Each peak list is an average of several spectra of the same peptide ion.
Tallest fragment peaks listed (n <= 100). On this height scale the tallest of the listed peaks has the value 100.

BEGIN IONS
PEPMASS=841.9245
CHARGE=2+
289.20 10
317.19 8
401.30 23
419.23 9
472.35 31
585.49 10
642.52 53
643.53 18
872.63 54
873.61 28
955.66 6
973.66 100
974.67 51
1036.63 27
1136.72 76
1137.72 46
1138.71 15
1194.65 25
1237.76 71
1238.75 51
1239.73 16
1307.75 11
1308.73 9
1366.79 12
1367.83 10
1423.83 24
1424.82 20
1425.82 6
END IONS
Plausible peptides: {"GAMGETYTTEGIALIR": "almost certain, 99%"}
Mods: none; Formula: C72H119N19O25S; Monoisotopic mass: 1681.8345 Da; Share of listed intensity explained: 86%; Backbone bonds with an ion: 10 of 15; Order not fixed by the main ion series: G1-M3, T9-E10, L14-R16
Fragment annotation: a4 = 289.20, b4 = 317.19, y3 = 401.30, y4 = 472.35, y5 = 585.49, y6 = 642.52, y6 isotope = 643.53, y8 = 872.63, y8 isotope = 873.61, y9-H2O = 955.66, y9 = 973.66, y9 isotope = 974.67, y10 = 1136.72, y10 isotope = 1137.72, y11 = 1237.76, y11 isotope = 1238.75, y12 = 1366.79, y12 isotope = 1367.83, y13 = 1423.83, y13 isotope = 1424.82

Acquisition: The sample comes from Zea mays. Ions fragmented via HCD. MS2 resolution: low (0.5 m/z tolerance).